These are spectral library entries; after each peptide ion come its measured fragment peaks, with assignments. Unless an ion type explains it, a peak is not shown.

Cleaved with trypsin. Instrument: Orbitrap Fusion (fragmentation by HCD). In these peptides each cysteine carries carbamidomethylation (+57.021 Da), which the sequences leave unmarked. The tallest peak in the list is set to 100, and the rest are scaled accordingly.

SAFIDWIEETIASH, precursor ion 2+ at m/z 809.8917
120.081 100 immonium F
131.081 11 a2
156.077 24 y1
159.076 13 b2
159.091 12 immonium W
201.123 5 internal ID-28
229.119 6 internal ID
233.165 22 internal FI-28
243.109 30 y2
261.160 10 internal FI
274.118 8 internal DW-28
302.114 7 internal DW
306.145 91 b3
314.147 28 y3
376.186 26 internal FID
415.197 9 internal IDW
419.229 5 b4
427.228 11 y4
516.242 7 b5-18
528.276 16 y5
534.256 13 b5
657.320 20 y6
720.338 10 b6
768.351 11 y7-18
786.360 40 y7
881.433 6 y8-18
899.446 33 y8
1085.530 26 y9
1200.556 40 y10
1313.642 5 y11
Estimated confidence: 99%

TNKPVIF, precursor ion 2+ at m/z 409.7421
120.081 100 immonium F
166.086 60 y1
216.098 8 b2
221.128 7 b4^2
279.170 8 y2
310.213 12 internal PVI
325.224 10 internal KPV
326.182 4 b3-18
327.166 8 b3-17
344.193 7 b3
438.306 7 internal KPVI
522.304 4 b5-18
523.286 7 b5-17
540.314 29 b5
Estimated confidence: 95%